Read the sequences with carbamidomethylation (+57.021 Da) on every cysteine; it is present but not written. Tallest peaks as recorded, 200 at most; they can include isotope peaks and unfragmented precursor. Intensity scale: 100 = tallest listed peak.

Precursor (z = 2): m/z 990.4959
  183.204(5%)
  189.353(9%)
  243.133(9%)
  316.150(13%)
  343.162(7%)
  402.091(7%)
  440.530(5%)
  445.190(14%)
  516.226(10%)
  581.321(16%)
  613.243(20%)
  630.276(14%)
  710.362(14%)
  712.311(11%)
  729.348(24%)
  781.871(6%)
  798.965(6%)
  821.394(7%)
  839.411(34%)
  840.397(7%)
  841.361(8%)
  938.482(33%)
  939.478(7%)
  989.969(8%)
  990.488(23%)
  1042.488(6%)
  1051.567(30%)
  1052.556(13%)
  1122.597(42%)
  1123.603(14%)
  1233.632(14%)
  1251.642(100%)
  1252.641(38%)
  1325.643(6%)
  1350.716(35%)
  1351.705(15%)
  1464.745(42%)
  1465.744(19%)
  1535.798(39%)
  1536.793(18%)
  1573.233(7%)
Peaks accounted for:
243.13 internal LE
316.15 b3
343.16 internal NVE
445.19 b4
516.23 b5
581.32 y5
613.24 b6-NH3
630.28 b6
710.36 y6
712.31 b7-NH3
729.35 b7
821.39 y7-H2O
839.41 y7
841.36 b8-NH3
938.48 y8
939.48 y8 M+1
990.49 parent^2
1042.49 b10
1051.57 y9
1122.60 y10
1123.60 y10 M+1
1233.63 y11-H2O
1251.64 y11
1252.64 y11 M+1
1350.72 y12
1464.75 y13
1465.74 y13 M+1
1535.80 y14
1536.79 y14 M+1
Matches:
1. SDLEANVEALVEESSFLK (confidence 99%)
Formula: C86H138N20O33 | Precursor mass error: +1.9 ppm | Matched intensity: 88% | Bonds covered: 11 of 17 | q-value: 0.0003 | Measured neutral mass: 1978.977 Da | Order not fixed by the main ion series: S1-L3, S14-K18

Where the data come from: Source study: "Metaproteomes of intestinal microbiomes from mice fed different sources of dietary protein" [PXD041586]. Sample details: strain: C57BL/6J; material: feces; treatment: 20% casein protein diet. Digestion: trypsin. These are HCD spectra acquired on Q Exactive HF.